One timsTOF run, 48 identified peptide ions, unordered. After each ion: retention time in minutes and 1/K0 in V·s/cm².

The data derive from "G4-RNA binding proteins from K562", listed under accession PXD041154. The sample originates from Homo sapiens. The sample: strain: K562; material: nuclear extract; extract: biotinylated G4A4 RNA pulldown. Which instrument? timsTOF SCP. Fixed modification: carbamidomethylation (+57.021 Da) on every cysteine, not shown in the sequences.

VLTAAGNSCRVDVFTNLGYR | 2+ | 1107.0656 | 29.2 min | 1.304
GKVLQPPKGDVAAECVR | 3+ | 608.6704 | 14.6 min | 0.901
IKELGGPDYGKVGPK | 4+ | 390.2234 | 14.4 min | 0.740
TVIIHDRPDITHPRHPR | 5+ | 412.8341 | 11.2 min | 0.721
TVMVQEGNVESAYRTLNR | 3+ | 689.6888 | 24.6 min | 0.937
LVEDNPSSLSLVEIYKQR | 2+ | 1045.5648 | 30.5 min | 1.248
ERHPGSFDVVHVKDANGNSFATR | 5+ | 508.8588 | 17.0 min | 0.860
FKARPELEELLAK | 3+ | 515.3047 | 25.2 min | 0.826
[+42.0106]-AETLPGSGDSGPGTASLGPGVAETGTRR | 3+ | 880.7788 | 24.8 min | 1.051
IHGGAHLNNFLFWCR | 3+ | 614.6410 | 31.0 min | 0.825
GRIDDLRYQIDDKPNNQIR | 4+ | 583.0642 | 19.0 min | 0.881
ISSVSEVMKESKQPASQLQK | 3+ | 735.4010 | 19.0 min | 0.951
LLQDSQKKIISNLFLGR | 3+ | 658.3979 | 31.2 min | 0.935
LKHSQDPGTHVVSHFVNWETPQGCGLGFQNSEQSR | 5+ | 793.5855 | 25.4 min | 1.035
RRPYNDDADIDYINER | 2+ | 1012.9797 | 18.0 min | 1.118
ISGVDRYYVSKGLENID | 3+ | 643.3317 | 26.3 min | 0.902
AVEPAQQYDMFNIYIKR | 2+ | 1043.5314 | 32.2 min | 1.218
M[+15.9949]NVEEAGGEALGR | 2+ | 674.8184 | 16.3 min | 0.934
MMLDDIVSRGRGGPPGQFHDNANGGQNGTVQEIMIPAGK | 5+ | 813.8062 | 29.9 min | 1.064
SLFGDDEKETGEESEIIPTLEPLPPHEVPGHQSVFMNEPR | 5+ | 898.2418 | 33.4 min | 1.123
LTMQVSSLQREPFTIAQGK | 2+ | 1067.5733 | 29.1 min | 1.241
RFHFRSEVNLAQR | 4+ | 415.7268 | 16.7 min | 0.770
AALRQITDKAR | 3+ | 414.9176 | 10.9 min | 0.744
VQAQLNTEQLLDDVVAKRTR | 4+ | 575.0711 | 31.3 min | 0.816
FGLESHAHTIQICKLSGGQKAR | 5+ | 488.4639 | 17.3 min | 0.840
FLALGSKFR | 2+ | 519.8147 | 22.8 min | 0.896
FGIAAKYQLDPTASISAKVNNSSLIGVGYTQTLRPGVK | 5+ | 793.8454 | 31.7 min | 1.076
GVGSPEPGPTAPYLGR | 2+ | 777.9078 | 22.2 min | 1.000
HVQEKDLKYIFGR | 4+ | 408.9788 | 20.1 min | 0.756
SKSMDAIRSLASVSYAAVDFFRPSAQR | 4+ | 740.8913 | 41.4 min | 0.996
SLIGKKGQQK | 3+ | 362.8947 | 4.5 min | 0.673
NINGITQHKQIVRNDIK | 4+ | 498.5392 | 13.1 min | 0.812
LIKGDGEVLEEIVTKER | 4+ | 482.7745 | 28.3 min | 0.798
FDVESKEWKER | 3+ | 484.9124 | 16.7 min | 0.807
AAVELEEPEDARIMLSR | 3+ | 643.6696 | 28.5 min | 0.921
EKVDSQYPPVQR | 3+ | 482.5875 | 12.3 min | 0.750
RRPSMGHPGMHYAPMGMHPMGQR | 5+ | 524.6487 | 14.9 min | 0.871
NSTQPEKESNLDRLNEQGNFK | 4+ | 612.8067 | 16.3 min | 0.877
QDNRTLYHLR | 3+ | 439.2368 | 13.8 min | 0.740
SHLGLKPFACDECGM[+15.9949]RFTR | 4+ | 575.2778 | 18.7 min | 0.891
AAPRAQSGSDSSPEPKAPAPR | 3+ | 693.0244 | 8.8 min | 0.911
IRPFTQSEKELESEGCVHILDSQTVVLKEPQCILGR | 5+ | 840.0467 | 31.5 min | 1.071
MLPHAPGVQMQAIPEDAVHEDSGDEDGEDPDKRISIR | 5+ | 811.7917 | 24.4 min | 1.028
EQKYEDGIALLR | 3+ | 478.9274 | 24.4 min | 0.772
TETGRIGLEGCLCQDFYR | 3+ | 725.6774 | 29.2 min | 0.872
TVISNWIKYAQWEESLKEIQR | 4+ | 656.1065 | 37.9 min | 0.881
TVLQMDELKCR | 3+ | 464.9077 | 20.4 min | 0.774
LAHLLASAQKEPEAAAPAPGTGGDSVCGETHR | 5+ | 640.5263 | 16.9 min | 0.965